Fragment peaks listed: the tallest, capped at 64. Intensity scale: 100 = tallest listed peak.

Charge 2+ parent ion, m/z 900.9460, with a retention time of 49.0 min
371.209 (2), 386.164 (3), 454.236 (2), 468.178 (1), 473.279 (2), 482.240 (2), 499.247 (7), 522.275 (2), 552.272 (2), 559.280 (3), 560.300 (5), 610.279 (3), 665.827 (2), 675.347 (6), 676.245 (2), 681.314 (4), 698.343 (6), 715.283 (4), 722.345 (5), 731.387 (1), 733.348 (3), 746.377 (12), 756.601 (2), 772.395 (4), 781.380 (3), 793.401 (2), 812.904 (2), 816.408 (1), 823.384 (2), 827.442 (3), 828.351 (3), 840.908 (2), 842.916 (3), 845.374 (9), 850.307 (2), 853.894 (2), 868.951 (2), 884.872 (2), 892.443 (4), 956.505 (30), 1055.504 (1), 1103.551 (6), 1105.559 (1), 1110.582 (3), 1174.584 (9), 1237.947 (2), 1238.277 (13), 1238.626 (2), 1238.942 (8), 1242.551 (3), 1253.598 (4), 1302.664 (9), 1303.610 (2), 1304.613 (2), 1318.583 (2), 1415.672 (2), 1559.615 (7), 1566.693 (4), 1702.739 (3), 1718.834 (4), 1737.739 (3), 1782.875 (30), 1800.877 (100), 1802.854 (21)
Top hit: QEQIQAM[Oxidation]PLADSQAVR
Confidence: 0.99
Modified residues: oxidation on M7; Calculated monoisotopic mass: 1799.8836 Da; Precursor error: -3.4 ppm; Backbone bonds with an ion: 9 of 15; Protein match: Plectin (PLEC, Q15149); Location: 1367-1382; Order not fixed by the main ion series: Q1-E2, P8-L9, D11-S12, Q13-R16
Peak annotations:
mz,ion
386.16,b3
473.28,y4
499.25,b4
552.27,y10^2+
610.28,b5-17
675.35,y6
681.31,b6-17
698.34,b6
746.38,y7
772.40,y14^2+
781.38,b7-64
828.35,b7-17
845.37,b7
892.44,p-17^2+
956.51,y9
1055.50,b9
1103.55,y10
1110.58,y11-64
1174.58,y11
1302.66,y12
1800.88,p

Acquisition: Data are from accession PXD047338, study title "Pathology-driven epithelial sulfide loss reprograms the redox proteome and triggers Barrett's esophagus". Material from Homo sapiens was analysed. The proteins underwent trypsin digestion. Instrument | timsTOF Pro 2.